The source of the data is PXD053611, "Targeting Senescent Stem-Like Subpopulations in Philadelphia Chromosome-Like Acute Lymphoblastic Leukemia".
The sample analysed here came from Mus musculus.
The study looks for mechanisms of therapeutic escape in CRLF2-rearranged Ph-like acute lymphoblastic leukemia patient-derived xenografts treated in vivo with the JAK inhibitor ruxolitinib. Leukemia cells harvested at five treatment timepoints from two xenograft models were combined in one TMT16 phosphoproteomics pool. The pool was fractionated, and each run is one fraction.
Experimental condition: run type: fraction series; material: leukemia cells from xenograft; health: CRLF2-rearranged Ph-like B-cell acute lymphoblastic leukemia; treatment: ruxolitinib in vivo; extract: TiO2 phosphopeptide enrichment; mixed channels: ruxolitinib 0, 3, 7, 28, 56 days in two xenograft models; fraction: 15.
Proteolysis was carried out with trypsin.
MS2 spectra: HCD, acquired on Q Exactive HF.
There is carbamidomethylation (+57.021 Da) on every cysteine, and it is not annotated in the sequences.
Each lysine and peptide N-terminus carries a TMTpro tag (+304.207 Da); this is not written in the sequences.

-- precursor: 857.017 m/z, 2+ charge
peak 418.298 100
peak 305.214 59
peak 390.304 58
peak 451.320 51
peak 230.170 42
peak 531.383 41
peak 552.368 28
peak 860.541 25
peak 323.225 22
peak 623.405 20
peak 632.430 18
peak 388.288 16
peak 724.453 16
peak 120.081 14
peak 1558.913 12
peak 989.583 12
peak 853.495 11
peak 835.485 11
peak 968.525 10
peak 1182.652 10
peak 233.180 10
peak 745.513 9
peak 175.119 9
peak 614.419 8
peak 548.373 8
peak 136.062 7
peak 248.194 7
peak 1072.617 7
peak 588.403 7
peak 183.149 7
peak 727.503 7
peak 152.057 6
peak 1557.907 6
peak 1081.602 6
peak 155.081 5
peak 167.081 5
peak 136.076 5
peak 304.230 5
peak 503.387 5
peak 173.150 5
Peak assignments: 451.320 (y1 +K), 552.368 (y2 +T), 623.405 (y3 +A), 724.453 (y4 +T), 853.495 (y5 +E), 968.525 (y6 +D), 1081.602 (y7 +L), 1182.652 (y8 +T), 418.298 (b1 +I), 531.383 (b2 +I), 632.430 (b3 +T), 745.513 (b4 +L), 860.541 (b5 +D), 989.583 (b6 +E), 835.485 (y5-H2O), 614.419 (b3-H2O), 727.503 (b4-H2O), 1072.617 (b7-H2O), 390.304 (a1), 503.387 (a2), 305.214 (tag ion)
Call: IITLDETATK (99%)
Modifications: only the fixed ones
Molecular formula: C64[13C]14H135N13[15N]4O24
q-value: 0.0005
Measured neutral mass: 1712.019 Da
Residues the ladder does not order: none